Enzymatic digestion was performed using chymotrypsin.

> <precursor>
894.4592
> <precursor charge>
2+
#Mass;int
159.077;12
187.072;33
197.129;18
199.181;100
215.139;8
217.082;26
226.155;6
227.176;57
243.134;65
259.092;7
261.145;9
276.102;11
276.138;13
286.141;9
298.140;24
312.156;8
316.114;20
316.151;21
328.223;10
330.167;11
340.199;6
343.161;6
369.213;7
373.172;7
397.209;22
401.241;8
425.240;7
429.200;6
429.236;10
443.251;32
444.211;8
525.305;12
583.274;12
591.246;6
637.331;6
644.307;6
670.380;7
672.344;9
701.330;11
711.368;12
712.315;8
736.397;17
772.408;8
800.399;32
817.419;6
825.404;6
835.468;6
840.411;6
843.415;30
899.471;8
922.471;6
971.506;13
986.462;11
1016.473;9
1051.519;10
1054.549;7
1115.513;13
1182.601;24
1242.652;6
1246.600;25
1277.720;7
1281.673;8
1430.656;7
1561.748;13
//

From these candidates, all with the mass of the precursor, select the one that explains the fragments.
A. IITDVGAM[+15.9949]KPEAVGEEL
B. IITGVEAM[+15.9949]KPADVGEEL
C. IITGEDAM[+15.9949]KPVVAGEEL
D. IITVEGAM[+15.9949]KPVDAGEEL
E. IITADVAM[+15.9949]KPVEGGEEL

(A)
Per candidate, the matched b and y ions number 11 for A, 5 for B, 4 for C, 4 for D and 4 for E.

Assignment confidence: secure
Ions assigned: 159.077 int. GE-28, 187.072 int. GE, 197.129 int. IT-18, 199.181 a(2), 215.139 int. IT, 217.082 int. TD, 226.155 int. KP, 227.176 b(2), 243.134 y(2)-18, 259.092 int. EE, 261.145 y(2), 276.102 int. GAM[+15.9949], 276.138 int. M[+15.9949]K, 286.141 int. VGE, 298.140 int. PEA, 312.156 int. ITD-18, 316.114 int. GEE, 316.151 int. TDV, 328.223 b(3), 330.167 int. ITD, 343.161 int. DVGA, 373.172 int. TDVG, 397.209 int. PEAV, 425.240 b(4)-18, 429.200 y(4)-18, 429.236 int. ITDV, 443.251 b(4), 583.274 int. PEAVGE, 670.380 b(7), 817.419 b(8), 825.404 y(8)-18, 843.415 y(8), 971.506 y(9), 1054.549 y(10)-64, 1182.601 y(12)-64, 1242.652 b(12), 1246.600 y(12), 1277.720 b(13)-64, 1281.673 y(13)-64, 1561.748 y(15)